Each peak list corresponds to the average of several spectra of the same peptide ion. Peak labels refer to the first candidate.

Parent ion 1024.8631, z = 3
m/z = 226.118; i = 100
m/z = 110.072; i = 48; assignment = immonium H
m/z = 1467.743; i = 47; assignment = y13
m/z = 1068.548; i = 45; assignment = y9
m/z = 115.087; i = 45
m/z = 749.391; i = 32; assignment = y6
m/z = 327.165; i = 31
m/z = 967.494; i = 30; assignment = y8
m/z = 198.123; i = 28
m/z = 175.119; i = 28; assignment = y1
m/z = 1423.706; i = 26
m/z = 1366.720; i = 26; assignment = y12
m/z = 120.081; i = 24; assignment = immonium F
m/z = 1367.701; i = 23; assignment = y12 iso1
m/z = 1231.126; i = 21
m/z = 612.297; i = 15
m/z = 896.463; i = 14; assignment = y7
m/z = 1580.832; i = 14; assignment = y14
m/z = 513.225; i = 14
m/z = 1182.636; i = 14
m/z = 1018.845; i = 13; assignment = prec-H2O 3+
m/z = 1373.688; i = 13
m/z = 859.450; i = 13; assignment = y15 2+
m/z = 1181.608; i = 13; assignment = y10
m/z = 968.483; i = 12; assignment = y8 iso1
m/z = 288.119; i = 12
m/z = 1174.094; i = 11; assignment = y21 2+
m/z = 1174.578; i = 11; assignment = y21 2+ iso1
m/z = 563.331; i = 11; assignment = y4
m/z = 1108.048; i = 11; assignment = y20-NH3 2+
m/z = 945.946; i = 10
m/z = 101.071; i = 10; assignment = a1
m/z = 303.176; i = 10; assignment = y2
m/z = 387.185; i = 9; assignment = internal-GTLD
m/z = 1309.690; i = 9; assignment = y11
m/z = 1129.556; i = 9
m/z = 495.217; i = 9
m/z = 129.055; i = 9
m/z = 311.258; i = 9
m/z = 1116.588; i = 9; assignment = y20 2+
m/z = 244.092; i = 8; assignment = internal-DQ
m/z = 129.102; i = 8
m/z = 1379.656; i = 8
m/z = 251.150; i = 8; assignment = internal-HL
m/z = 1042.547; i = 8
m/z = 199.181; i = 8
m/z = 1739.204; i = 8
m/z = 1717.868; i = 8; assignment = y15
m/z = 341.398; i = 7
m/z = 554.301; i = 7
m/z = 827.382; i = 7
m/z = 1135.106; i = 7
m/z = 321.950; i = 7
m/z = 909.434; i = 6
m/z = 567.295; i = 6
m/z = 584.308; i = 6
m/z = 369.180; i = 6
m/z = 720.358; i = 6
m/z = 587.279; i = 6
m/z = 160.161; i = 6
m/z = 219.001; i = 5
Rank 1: QQTGVVIDQGTLDHLTGQLTAFGEFIQR (very strong)
Mods: none; Formula: C135H214N38O44; Monoisotopic mass: 3071.5676 Da; Explained intensity: 51%; Backbone bonds with an ion: 15 of 27

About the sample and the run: Source organism: Escherichia coli. Ions fragmented via HCD.